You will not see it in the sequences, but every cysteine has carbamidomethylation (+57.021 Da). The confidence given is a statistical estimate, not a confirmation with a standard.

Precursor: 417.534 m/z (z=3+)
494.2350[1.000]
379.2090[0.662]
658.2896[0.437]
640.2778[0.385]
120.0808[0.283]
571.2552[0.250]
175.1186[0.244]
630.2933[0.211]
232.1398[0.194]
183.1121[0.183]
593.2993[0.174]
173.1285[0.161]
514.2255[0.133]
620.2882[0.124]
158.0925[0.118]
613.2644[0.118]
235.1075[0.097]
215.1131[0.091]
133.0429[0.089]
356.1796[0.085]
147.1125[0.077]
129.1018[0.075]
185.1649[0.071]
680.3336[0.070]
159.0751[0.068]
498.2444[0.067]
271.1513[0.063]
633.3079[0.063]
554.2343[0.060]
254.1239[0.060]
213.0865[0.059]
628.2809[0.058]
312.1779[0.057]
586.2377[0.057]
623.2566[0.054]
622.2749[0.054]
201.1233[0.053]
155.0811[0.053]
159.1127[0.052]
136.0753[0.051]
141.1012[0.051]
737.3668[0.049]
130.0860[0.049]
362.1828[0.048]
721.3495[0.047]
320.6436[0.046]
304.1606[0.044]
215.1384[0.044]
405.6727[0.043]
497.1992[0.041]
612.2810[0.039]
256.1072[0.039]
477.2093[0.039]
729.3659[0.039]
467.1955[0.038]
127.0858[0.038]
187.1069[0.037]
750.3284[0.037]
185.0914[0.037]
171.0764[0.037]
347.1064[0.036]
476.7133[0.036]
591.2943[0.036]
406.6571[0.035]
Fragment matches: 175.12: y(1) +R, 232.14: y(2) +G, 379.21: y(3) +F, 494.24: y(4) +D, 593.30: y(5) +V, 680.33: y(6) +S, 271.15: b(2) +NR, 571.26: b(5) +QDG, 658.29: b(6) +S, 158.09: y(1)-NH3, 215.11: y(2)-NH3, 362.18: y(3)-NH3, 477.21: y(4)-NH3, 254.12: b(2)-NH3, 554.23: b(5)-NH3, 640.28: b(6)-H2O, 320.64: b(6)-H2O²⁺, 630.29: a(6), 159.11: int SV-CO, 187.11: int SV, 120.08: imm F
Shortlist:
1) NRQDGSVDFGR | 0.99
Mods: none
Chemical formula: C50H79N19O19
Calculated monoisotopic mass: 1249.5800 Da
Intensity explained: 62%
Bonds covered: 7 of 10
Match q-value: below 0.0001
Order not fixed by the main ion series: N1-R2, Q3-G5

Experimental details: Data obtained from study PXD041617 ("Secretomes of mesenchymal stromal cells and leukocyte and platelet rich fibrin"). The sample was taken from Homo sapiens. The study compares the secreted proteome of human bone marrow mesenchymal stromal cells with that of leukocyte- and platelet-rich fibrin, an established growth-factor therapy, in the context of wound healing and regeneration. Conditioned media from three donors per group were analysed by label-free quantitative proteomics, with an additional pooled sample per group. Sample conditions: material: L-PRF conditioned medium; extract: conditioned medium, 3 kDa ultrafiltration. Digestion: trypsin. Measured on LTQ Orbitrap Elite (HCD).